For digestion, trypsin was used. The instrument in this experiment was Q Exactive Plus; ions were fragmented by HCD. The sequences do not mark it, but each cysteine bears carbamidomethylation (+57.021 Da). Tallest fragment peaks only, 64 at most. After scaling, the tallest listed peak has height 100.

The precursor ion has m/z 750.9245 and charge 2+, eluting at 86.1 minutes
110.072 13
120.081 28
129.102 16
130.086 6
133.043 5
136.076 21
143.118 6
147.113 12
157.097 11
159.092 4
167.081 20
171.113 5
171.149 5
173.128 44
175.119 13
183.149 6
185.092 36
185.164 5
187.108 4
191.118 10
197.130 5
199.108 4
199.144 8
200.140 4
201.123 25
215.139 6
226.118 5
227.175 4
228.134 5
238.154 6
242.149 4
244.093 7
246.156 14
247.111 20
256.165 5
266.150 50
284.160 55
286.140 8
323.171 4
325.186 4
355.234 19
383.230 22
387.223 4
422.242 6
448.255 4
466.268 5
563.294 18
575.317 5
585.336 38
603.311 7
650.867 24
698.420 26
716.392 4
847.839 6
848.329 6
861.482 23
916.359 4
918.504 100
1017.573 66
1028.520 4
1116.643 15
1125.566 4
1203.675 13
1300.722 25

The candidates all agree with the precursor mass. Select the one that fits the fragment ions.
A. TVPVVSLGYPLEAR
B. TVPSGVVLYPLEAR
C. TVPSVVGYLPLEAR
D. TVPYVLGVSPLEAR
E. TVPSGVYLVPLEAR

C

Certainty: near certain
Peak identities:
ion	m/z
y8	918.504
y9	1017.573
internal VPS	284.160
internal VPS-H2O	266.150
a2	173.128
y5	585.336
internal PS	185.092
y6	698.420
b2	201.123
y12	1300.722
y12^2+	650.867
y7	861.482
internal VPSV	383.230
Imm-Y	136.076
internal PS-H2O	167.081
internal VG-CO	129.102
y10	1116.643
y2	246.156
y11	1203.675
y1	175.119
internal VG	157.097
internal VV	199.144
internal PSVVGY	603.311
y7-H2O^2+	422.242
internal VP	197.130
internal VVG	256.165
internal VV-CO	171.149
b5-H2O	466.268
internal SV	187.108